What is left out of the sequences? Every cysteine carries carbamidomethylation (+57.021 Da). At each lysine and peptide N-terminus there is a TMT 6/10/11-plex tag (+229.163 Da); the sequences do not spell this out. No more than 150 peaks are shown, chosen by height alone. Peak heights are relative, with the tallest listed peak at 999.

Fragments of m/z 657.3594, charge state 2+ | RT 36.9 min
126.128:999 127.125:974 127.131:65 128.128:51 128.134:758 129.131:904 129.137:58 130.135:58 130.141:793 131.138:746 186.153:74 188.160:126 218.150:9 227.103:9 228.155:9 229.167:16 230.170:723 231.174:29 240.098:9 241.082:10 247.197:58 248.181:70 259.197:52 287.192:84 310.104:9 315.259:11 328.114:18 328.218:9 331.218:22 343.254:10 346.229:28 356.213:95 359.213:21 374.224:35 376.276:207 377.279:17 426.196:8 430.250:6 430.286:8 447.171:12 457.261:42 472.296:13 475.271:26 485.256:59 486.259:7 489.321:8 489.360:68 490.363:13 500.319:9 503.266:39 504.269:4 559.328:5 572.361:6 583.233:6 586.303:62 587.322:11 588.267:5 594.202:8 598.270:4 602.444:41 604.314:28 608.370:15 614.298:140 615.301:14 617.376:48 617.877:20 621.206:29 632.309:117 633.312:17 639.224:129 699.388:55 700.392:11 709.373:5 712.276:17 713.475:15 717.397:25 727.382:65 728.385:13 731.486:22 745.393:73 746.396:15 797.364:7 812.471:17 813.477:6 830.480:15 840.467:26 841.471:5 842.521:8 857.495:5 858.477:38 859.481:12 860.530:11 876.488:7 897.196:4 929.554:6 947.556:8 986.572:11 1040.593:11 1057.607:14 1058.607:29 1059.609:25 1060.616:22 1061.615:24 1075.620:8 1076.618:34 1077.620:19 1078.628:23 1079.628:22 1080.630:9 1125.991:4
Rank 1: GS[+79.9663]EELIK (95%)
Elemental formula: C49[13C]8H99N10[15N]2O20P; Mass error: -0.2 ppm; Intensity explained: 80%
Peak labels:
- 126.128: reporter
- 127.125: reporter
- 127.131: reporter
- 128.128: reporter
- 128.134: reporter
- 129.131: reporter
- 129.137: reporter
- 130.135: reporter
- 130.141: reporter
- 131.138: reporter
- 230.170: whole tag
- 231.174: whole tag+i
- 259.197: a1
- 287.192: b1
- 356.213: b2-H3PO4
- 376.276: y1
- 377.279: y1+i
- 426.196: a2
- 485.256: b3-H3PO4
- 486.259: b3-H3PO4+i
- 489.360: y2
- 490.363: y2+i
- 583.233: b3
- 602.444: y3
- 608.370: precursor-H3PO4^2
- 614.298: b4-H3PO4
- 615.301: b4-H3PO4+i
- 712.276: b4
- 713.475: y4-H2O
- 727.382: b5-H3PO4
- 728.385: b5-H3PO4+i
- 731.486: y4
- 840.467: b6-H3PO4
- 841.471: b6-H3PO4+i
- 842.521: y5-H2O
- 860.530: y5
- 929.554: y6-H3PO4

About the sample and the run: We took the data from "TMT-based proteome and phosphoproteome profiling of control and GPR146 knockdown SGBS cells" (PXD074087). Material from Homo sapiens was analysed. Sample details: strain: SGBS; material: preadipocyte cells; extract: TiO2-enriched phosphopeptides; multiplexed conditions: control and GPR146 knockdown, 3 replicates each. The sample was digested using trypsin. Precursors were fragmented using HCD; instrument: Orbitrap Fusion Lumos.